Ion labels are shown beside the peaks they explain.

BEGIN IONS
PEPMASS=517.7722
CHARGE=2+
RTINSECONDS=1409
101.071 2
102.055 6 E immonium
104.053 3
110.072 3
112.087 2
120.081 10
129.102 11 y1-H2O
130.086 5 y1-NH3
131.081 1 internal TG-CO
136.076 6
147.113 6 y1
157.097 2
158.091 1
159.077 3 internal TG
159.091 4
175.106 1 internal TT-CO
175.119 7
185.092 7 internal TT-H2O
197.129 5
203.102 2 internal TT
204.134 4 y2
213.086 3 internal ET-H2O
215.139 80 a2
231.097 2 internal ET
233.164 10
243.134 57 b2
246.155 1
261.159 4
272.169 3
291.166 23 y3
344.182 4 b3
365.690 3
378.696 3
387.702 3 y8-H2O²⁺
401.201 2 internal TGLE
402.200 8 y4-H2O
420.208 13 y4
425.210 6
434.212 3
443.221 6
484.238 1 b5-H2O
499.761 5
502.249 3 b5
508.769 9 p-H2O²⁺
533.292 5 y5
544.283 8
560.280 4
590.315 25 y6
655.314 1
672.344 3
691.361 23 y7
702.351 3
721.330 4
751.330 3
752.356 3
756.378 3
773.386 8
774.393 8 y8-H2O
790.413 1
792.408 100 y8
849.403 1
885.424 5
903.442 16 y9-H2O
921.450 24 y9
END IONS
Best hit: IETTGLESGK
Probability: 0.99
Modifications: none
Calculated monoisotopic mass: 1033.5292 Da
Intensity explained: 77%
Bond coverage: 9 of 9
Measured neutral mass: 1033.530 Da
Order not fixed by the main ion series: none

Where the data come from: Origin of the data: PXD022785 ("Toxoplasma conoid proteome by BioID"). The specimen is from Toxoplasma gondii RH. Recorded for this sample: strain: RH Δku80 TATi; material: tachyzoites; treatment: biotin; dose: 150 µM; time: 24 h; medium: ED1 medium in human foreskin fibroblasts; extract: streptavidin pulldown. Enzyme used for proteolysis: trypsin. MS/MS acquired on Q Exactive.